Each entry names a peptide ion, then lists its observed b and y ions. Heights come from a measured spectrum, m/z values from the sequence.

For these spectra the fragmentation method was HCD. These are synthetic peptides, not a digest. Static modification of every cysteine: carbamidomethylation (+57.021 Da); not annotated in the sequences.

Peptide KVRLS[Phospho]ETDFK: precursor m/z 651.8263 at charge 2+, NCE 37
(147.113,659)[y1]  (294.181,999)[y2]
(384.272,90)[b3]  (409.208,40)[y3]
(497.356,50)[b4]  (510.256,60)[y4]
(1009.471,60)[b8]

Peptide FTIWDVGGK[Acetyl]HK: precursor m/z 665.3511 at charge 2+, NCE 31
(147.113,80)[y1]  (249.123,350)[b2]
(284.172,120)[y2]  (362.207,10)[b3]
(454.277,30)[y3]  (484.751,200)[y8++]
(511.299,80)[y4]  (541.293,180)[y9++]
(548.287,50)[b4]  (568.320,410)[y5]
(663.314,50)[b5]  (667.389,410)[y6]
(782.416,729)[y7]  (968.495,999)[y8]
(1081.579,280)[y9]  (1182.627,40)[y10]
(1183.589,10)[b10]

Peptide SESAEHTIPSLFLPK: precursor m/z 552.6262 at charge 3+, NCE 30
(147.113,130)[y1]  (217.082,669)[b2]
(244.166,629)[y2]  (357.250,110)[y3]
(371.654,110)[b7++]  (401.247,569)[y7++]
(504.318,80)[y4]  (576.842,130)[y10++]
(617.402,90)[y5]  (641.253,40)[b6]
(641.364,50)[y11++]  (676.882,50)[y12++]
(704.434,170)[y6]  (720.398,999)[y13++]
(742.300,280)[b7]  (784.920,120)[y14++]
(801.487,979)[y7]  (855.384,120)[b8]
(914.571,110)[y8]  (1015.619,110)[y9]

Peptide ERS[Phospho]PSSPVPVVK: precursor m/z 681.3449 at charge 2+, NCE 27
(147.113,290)[y1]  (246.181,420)[y2]
(286.151,80)[b2]  (442.302,999)[y4]
(453.149,320)[b3]  (509.224,140)[b9++]
(558.758,70)[b10++]  (608.292,60)[b11++]
(616.824,140)[y11++]  (638.424,160)[y6]
(725.456,80)[y7]  (909.540,559)[y9]
(920.387,609)[b8]  (1076.539,40)[y10]
(1116.509,260)[b10]  (1215.577,170)[b11]

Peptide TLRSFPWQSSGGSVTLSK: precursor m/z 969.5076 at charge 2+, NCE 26
(147.113,487)[y1]  (234.145,999)[y2]
(347.229,423)[y3]  (371.240,295)[b3]
(448.277,858)[y4]  (605.341,973)[b5]
(652.823,205)[b12++]  (748.420,243)[y8]
(796.397,384)[b15++]  (852.939,166)[b16++]
(888.473,230)[b7]  (896.455,346)[b17++]
(922.484,653)[y10]  (1016.531,628)[b8]
(1050.543,192)[y11]  (1103.563,192)[b9]
(1190.595,256)[b10]  (1247.617,269)[b11]
(1304.638,218)[b12]  (1333.675,448)[y13]
(1391.670,295)[b13]  (1490.739,807)[b14]
(1567.775,230)[y15]  (1591.786,577)[b15]
(1704.870,423)[b16]  (1791.902,307)[b17]

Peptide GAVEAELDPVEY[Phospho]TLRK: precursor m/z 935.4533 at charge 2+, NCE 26
(228.134,110)[b3]  (357.177,90)[b4]
(428.214,110)[b5]  (543.273,40)[y8++]
(557.257,250)[b6]  (600.787,40)[y9++]
(657.329,50)[y10++]  (670.341,210)[b7]
(757.369,220)[y12++]  (785.368,250)[b8]
(821.890,130)[y13++]  (871.424,180)[y14++]
(1085.539,999)[y8]  (1200.566,490)[y9]
(1313.650,200)[y10]  (1442.693,40)[y11]
(1513.730,50)[y12]

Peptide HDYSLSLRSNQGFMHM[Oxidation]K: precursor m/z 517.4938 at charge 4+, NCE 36
(147.113,330)[y1]  (253.093,999)[b2]
(294.148,490)[y2]  (416.156,300)[b3]
(431.207,410)[y3]  (486.749,50)[b8++]
(503.188,639)[b4]  (530.265,80)[b9++]
(551.273,60)[y14+++]  (562.248,390)[y4]
(587.286,749)[b10++]  (616.273,120)[b5]
(626.290,60)[y10++]  (651.315,230)[b11++]
(679.826,390)[b12++]  (709.316,160)[y5]
(726.348,160)[y12++]  (753.360,70)[b13++]
(766.337,140)[y6]  (826.406,50)[y14++]

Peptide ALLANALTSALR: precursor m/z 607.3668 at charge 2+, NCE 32
(175.119,110)[y1]  (185.128,969)[b2]
(288.203,40)[y2]  (298.213,519)[b3]
(359.240,60)[y3]  (369.250,90)[b4]
(446.272,200)[y4]  (483.293,50)[b5]
(547.320,649)[y5]  (554.330,70)[b6]
(660.404,719)[y6]  (731.441,470)[y7]
(845.484,989)[y8]  (916.521,999)[y9]
(1029.605,380)[y10]

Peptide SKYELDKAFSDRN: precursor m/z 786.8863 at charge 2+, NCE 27
(216.134,250)[b2]  (289.162,250)[y2]
(379.198,166)[b3]  (491.221,166)[y4]
(508.240,166)[b4]  (597.791,166)[y10++]
(621.324,166)[b5]  (638.289,250)[y5]
(679.323,999)[y11++]  (709.326,500)[y6]
(720.859,250)[b12++]  (736.351,333)[b6]
(743.370,166)[y12++]  (837.421,416)[y7]
(864.446,166)[b7]  (935.483,166)[b8]
(952.448,416)[y8]  (1065.532,333)[y9]
(1082.552,83)[b9]  (1194.575,250)[y10]
(1284.611,83)[b11]  (1357.638,250)[y11]

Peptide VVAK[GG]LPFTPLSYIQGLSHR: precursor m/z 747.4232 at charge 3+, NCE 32
(175.119,170)[y1]  (199.144,480)[b2]
(270.181,110)[b3]  (312.178,90)[y2]
(349.191,40)[y6++]  (399.210,240)[y3]
(405.733,40)[y7++]  (487.264,30)[y8++]
(512.319,210)[b4]  (530.780,80)[y9++]
(569.315,679)[y5]  (625.403,330)[b5]
(635.849,539)[y11++]  (686.373,270)[y12++]
(697.374,949)[y6]  (759.907,50)[y13++]
(772.448,170)[b13++]  (808.433,799)[y14++]
(810.458,539)[y7]  (864.975,370)[y15++]
(869.524,50)[b7]  (921.530,40)[b16++]
(970.572,140)[b8]  (973.521,390)[y8]
(986.044,30)[y16++]  (1021.563,80)[y17++]
(1060.553,679)[y9]  (1173.637,180)[y10]
(1270.690,999)[y11]  (1371.738,170)[y12]
(1518.806,60)[y13]  (1615.859,170)[y14]

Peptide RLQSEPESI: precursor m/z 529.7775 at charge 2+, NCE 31
(132.102,240)[y1]  (219.134,430)[y2]
(270.192,20)[b2]  (356.193,20)[b6++]
(398.251,80)[b3]  (445.229,150)[y4]
(464.230,20)[b8++]  (485.283,60)[b4]
(614.326,999)[b5]  (711.378,40)[b6]
(840.421,779)[b7]  (927.453,260)[b8]

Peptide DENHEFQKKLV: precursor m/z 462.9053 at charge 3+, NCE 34
(118.086,999)[y1]  (231.170,492)[y2]
(244.184,29)[y4++]  (245.077,652)[b2]
(308.213,14)[y5++]  (313.114,43)[b5++]
(359.120,29)[b3]  (359.265,434)[y3]
(381.747,174)[y6++]  (386.648,29)[b6++]
(446.269,87)[y7++]  (487.360,391)[y4]
(496.179,275)[b4]  (514.798,391)[y8++]
(571.819,420)[y9++]  (578.773,319)[b9++]
(615.419,72)[y5]  (625.221,463)[b5]
(635.315,217)[b10++]  (762.487,58)[y6]
(772.290,203)[b6]  (891.530,72)[y7]
(900.348,116)[b7]  (1028.443,72)[b8]

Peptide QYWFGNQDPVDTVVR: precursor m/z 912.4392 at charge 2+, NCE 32
(175.119,110)[y1]  (274.187,50)[y2]
(292.129,220)[b2]  (373.256,40)[y3]
(474.303,260)[y4]  (478.208,220)[b3]
(589.330,90)[y5]  (625.277,30)[b4]
(688.399,30)[y6]  (766.878,30)[y13++]
(785.452,999)[y7]  (900.479,250)[y8]
(1028.537,130)[y9]  (1142.580,110)[y10]
(1199.601,529)[y11]  (1346.670,380)[y12]
(1532.749,160)[y13]

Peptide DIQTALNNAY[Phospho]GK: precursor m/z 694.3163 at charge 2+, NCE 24
(147.113,30)[y1]  (204.134,190)[y2]
(229.118,310)[b2]  (357.177,370)[b3]
(447.164,200)[y3]  (458.225,250)[b4]
(465.708,20)[y8++]  (516.232,20)[y9++]
(518.201,140)[y4]  (529.262,190)[b5]
(580.261,619)[y10++]  (632.244,200)[y5]
(636.803,30)[y11++]  (642.346,130)[b6]
(746.287,679)[y6]  (756.389,20)[b7]
(859.371,949)[y7]  (870.432,20)[b8]
(930.408,649)[y8]  (941.469,60)[b9]
(1031.456,999)[y9]  (1159.514,80)[y10]